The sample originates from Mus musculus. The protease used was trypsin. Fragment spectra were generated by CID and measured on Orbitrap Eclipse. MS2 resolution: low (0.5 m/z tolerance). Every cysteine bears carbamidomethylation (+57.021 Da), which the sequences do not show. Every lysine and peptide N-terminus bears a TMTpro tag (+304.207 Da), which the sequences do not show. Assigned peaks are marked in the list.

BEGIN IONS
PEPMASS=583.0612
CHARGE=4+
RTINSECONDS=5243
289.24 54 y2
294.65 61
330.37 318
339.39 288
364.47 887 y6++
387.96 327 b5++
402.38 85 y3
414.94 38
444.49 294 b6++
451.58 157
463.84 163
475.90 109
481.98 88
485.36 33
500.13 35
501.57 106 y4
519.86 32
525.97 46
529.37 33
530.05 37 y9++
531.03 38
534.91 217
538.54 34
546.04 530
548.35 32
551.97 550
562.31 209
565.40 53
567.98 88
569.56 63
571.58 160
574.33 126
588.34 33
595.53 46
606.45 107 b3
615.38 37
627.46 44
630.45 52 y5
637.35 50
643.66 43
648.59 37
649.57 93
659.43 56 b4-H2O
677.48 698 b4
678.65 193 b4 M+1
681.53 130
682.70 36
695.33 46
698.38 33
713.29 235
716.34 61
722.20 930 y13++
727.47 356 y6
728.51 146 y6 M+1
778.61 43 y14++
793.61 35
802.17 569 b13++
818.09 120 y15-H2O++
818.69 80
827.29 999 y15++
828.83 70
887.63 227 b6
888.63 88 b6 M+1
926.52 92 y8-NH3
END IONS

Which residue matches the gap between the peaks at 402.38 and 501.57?
The interval measures 99.19 and matches valine (V), residue mass 99.07.

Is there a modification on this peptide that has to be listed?
Nope.

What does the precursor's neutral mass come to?
Neutral mass: 2328.216 Da; formula: (m/z − 1.00728) × 4.

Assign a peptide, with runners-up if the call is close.
AETAPLPTSVDDTPEVLNR
Probability: 99%
Close rivals: nothing close

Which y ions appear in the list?
y2, y3, y4, y5, y6, y9, y13, y14 and y15.

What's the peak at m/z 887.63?
Ion b6 is the peak at m/z 887.63: the first 6 residues (AETAPL), charge 1+.